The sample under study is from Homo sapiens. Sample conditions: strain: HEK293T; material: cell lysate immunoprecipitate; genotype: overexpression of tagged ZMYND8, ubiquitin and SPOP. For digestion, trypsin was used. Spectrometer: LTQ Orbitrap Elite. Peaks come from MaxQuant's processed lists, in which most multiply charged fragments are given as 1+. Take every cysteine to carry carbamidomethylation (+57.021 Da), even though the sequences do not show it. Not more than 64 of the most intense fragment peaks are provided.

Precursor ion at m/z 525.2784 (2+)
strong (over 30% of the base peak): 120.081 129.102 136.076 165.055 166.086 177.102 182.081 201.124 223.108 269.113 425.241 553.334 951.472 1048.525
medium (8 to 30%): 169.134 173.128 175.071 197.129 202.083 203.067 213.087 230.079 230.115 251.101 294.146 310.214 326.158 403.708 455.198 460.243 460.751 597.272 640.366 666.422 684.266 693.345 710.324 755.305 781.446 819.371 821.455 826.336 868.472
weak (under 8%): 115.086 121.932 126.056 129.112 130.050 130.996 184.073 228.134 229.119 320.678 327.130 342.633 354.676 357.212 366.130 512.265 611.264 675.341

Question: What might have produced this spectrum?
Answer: DLKPVLDSY
Match probability: 0.99

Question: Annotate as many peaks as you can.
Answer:
- y1+, 182.081
- immonium Y, 136.076
- y2+, 269.113
- a2+, 201.124
- b5+, 553.334
- internal PVLD, 425.241
- b7+, 781.446
- b6+, 666.422
- internal PVL, 310.214
- b8+, 868.472
- y6+, 693.345
- y2-H2O+, 251.101
- b2+, 229.119
- y3-H2O+, 366.130
- y6-H2O+, 675.341
- b3+, 357.212

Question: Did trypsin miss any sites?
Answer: No site was missed.

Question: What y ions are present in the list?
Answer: y1, y2 and y6.